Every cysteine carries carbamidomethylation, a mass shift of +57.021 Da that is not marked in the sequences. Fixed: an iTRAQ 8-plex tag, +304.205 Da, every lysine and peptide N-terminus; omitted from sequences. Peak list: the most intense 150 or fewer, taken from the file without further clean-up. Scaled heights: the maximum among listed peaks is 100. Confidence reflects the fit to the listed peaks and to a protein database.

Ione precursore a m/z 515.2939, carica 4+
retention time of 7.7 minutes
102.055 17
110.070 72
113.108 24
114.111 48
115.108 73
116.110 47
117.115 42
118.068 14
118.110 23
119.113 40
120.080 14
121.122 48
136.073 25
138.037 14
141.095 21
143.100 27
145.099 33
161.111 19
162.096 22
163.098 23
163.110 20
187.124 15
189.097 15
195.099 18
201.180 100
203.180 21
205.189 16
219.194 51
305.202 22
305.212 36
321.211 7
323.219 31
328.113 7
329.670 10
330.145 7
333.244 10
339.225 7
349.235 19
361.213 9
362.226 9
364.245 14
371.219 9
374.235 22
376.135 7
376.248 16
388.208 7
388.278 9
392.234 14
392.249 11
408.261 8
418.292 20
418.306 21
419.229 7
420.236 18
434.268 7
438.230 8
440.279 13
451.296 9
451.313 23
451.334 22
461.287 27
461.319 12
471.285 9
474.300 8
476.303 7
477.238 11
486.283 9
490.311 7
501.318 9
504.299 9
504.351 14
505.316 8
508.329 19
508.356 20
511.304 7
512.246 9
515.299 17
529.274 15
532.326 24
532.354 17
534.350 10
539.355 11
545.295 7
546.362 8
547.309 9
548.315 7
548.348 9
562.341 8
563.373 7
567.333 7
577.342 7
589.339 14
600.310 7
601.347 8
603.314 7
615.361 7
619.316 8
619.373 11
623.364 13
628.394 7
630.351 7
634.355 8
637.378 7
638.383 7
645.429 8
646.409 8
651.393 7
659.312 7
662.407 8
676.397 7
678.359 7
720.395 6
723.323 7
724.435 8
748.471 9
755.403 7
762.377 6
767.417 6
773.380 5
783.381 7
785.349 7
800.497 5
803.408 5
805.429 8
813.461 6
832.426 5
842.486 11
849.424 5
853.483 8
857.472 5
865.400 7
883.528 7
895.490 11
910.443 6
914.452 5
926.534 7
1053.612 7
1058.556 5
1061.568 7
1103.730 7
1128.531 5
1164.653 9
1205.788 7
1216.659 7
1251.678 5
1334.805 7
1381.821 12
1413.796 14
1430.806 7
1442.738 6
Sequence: IARRYQLELCK (prob. 90%)
Elemental formula: C77[13C]14H156N26[15N]2O23S | Mass error: -27.4 ppm | Intensity explained: 26% | Bonds covered: 5 of 10 | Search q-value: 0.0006 | Precursor neutral mass: 2057.146 Da | Order not fixed by the main ion series: A2-R3, R4-L7, L9-C10
Interpreted peaks: y1 = 451.313; y3 = 724.435; y4 = 853.483; y8 = 1413.796; b1 = 418.292; b3 = 645.429; b3^2 = 323.219; b3-NH3 = 628.394; b9-NH3 = 1430.806; immonium E = 102.055; immonium Y = 136.073; intact tag = 305.212; tag reporter = 113.108; tag reporter = 114.111; tag reporter = 115.108; tag reporter = 116.110; tag reporter = 117.115; tag reporter = 118.110; tag reporter = 119.113; tag reporter = 121.122

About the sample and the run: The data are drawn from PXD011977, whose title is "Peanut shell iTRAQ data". The material is from Arachis hypogaea. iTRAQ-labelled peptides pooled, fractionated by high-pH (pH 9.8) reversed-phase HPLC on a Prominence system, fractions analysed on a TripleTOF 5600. Experimental condition: run type: fraction series; material: shell; extract: high-pH reversed-phase peptide fraction; itraq channels: mixed treatment conditions. Proteolytic enzyme: trypsin. The measurements were made on TripleTOF 5600.